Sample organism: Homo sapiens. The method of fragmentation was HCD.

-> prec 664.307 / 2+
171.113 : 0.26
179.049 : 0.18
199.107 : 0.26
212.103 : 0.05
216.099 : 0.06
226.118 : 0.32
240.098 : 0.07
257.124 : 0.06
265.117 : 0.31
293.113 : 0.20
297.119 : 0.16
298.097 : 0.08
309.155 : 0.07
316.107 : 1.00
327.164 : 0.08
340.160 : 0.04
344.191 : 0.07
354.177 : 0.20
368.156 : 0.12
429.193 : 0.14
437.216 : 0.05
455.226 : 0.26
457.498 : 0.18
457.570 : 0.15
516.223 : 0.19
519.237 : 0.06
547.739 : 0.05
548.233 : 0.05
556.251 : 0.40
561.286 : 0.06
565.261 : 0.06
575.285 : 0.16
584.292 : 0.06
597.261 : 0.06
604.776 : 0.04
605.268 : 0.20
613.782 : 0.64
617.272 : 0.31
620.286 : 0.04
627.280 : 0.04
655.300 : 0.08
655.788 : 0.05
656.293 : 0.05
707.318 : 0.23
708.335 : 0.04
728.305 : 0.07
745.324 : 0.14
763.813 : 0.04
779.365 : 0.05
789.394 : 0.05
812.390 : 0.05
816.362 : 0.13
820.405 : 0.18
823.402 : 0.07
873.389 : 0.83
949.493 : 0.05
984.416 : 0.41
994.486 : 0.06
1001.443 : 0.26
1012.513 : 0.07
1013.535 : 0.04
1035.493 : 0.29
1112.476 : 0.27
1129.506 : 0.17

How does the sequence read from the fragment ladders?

The neutral mass is 1326.599 Da for the 2+ precursor at m/z 664.307.

Here is the y series, read from the C-terminus and starting from water plus a proton (19.018):
y1 179.049: +160.031 = C(+57.02)
y2 316.107: +137.058 = H
y3 429.193: +113.086 = L/I
y4 516.223: +87.030 = S
y5 617.272: +101.049 = T
y6 745.324: +128.052 = Q
y7 816.362: +71.038 = A
y8 873.389: +57.027 = G
y9 1001.443: +128.054 = Q
y10 1129.506: +128.063 = Q
Mass difference, last y ion to MH+: 198.10 = possibly P + T

The b ladder begins at 1.007 (a proton) and is read from the N-terminus:
b2 199.107: +198.100 = possibly P + T
b3 327.164: +128.057 = Q
b4 455.226: +128.062 = Q
b? 812.390: +357.164 = a gap of unknown composition
b? 1012.513: +200.123 = possibly L/I + S, or T + V
From the last b ion to the whole peptide (MH+, less water): 297.08 = possibly C(+57.02) + H

Result: (198.100 Da)QQGAQTSLHC(+57.02), incomplete where a mass is shown. I and L are not distinguished.

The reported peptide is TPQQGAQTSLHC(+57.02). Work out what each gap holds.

198.100 Da is TP, whose residues add up to 198.100.
Its calculated mass is 1326.599 Da, and the precursor gives 1326.599.

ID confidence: 99%
Assigned peaks:
316.11 y2+
873.39 y8+
613.78 y11++
984.42 y9-NH3+
556.25 y10-H2O++
226.12 int PQ
617.27 y5+
1112.48 y10-NH3+
455.23 b4+
171.11 a2+
1001.44 y9+
199.11 b2+
354.18 int PQQ
605.27 y11-NH3++
516.22 y4+
179.05 y1+
1129.51 y10+
575.29 b11++
745.32 y6+
429.19 y3+
816.36 y7+
298.10 y2-H2O+
655.30 precursor-H2O++
327.16 b3+
728.31 y6-NH3+
309.16 b3-H2O+
1012.51 b10+
257.12 int QQ
994.49 b10-H2O+
565.26 y10++
656.29 precursor-NH3++ iso1
812.39 b8+
437.22 b4-H2O+
655.79 precursor-NH3++
604.78 y11-H2O++